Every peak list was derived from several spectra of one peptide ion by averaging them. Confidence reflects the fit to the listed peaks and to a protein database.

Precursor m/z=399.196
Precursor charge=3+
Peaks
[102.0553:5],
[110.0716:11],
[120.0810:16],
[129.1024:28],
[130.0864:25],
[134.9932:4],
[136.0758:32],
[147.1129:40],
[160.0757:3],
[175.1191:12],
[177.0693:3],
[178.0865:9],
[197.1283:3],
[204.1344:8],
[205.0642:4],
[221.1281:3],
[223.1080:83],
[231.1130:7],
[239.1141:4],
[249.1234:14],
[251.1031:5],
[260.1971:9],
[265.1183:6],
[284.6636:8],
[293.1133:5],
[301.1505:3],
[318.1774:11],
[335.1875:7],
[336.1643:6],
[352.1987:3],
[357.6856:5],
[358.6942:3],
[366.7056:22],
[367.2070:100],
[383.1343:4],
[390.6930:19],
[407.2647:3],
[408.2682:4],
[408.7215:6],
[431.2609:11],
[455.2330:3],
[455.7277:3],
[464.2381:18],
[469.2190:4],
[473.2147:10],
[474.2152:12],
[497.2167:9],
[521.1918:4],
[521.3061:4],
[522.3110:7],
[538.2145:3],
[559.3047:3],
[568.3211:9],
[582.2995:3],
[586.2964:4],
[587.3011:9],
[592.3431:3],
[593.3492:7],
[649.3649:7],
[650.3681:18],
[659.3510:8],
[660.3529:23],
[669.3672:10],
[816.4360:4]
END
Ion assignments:
| m/z | ion |
|---|---|
| 102.0553 | imm. E |
| 110.0716 | imm. H |
| 120.0810 | imm. F |
| 129.1024 | y1-H2O |
| 130.0864 | y1-NH3 |
| 136.0758 | imm. Y |
| 147.1129 | y1 |
| 204.1344 | y2 |
| 221.1281 | internal FT-CO |
| 223.1080 | a2 |
| 231.1130 | internal FT-H2O |
| 239.1141 | internal TH |
| 249.1234 | internal FT |
| 251.1031 | b2 |
| 265.1183 | internal YE-CO |
| 284.6636 | y5^2 |
| 293.1133 | internal YE |
| 301.1505 | y3-NH3 |
| 318.1774 | y3 |
| 335.1875 | y6^2 |
| 352.1987 | internal THI |
| 408.7215 | y7^2 |
| 431.2609 | y4 |
| 464.2381 | y8-H2O^2 |
| 568.3211 | y5 |
| 669.3672 | y6 |
| 816.4360 | y7 |
Proposed peptides:
- SYEFTHINGK | 99%
PTMs: none | Chemical formula: C54H78N14O17 | Calculated monoisotopic mass: 1194.5669 Da | Matched intensity: 51%

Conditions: Organism: Escherichia coli. The spectra were recorded with HCD fragmentation.